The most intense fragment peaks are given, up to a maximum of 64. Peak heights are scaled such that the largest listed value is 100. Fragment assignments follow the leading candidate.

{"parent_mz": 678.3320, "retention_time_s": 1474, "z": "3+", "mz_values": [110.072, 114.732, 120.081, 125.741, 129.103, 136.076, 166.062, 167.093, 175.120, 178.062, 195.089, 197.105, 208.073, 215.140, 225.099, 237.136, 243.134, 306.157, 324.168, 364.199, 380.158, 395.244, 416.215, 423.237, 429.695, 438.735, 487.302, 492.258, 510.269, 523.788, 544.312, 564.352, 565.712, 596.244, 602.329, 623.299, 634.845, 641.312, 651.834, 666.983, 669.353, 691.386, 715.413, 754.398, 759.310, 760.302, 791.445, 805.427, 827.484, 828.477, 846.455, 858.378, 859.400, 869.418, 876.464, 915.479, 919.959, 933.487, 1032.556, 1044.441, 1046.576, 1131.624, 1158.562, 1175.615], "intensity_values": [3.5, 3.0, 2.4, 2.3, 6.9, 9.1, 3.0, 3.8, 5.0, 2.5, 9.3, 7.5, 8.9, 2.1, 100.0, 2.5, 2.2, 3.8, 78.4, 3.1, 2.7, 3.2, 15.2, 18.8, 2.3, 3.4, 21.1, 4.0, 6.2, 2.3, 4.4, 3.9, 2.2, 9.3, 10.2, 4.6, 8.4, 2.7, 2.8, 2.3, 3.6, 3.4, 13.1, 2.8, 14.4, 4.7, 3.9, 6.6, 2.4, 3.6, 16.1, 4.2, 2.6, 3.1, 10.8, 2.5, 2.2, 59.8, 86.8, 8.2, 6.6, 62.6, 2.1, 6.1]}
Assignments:
  110.072 imm H
  120.081 imm F
  129.103 y1-H2O
  136.076 imm Y
  167.093 a2
  195.089 b2
  380.158 b7++
  416.215 y4
  429.695 b8++
  438.735 y8++
  523.788 y10++
  544.312 y5
  596.244 b6
  691.386 y6
  759.310 b7
  805.427 y7
  858.378 b8
  876.464 y8
  919.959 y17++
  1044.441 b10
  1046.576 y10
  1175.615 y11
Match: GHGTDQYVEGLANFKPGDK
Conf.: firm
Modified residues: none | Molecular formula: C89H133N25O30 | Calculated monoisotopic mass: 2031.9650 Da | Bonds covered: 11 of 18 | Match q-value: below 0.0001 | Observed mass: 2031.974 Da

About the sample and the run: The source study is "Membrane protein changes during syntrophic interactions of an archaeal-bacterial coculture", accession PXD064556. The study's record names Nitratidesulfovibrio vulgaris str. Hildenborough and Methanococcus maripaludis S2. Sample details: material: whole cells; medium: CCMA medium, anaerobic, 37 °C; time: stationary phase. Protease for the digest: trypsin. Instrument used: Orbitrap Exploris 480. Fragmentation used: HCD.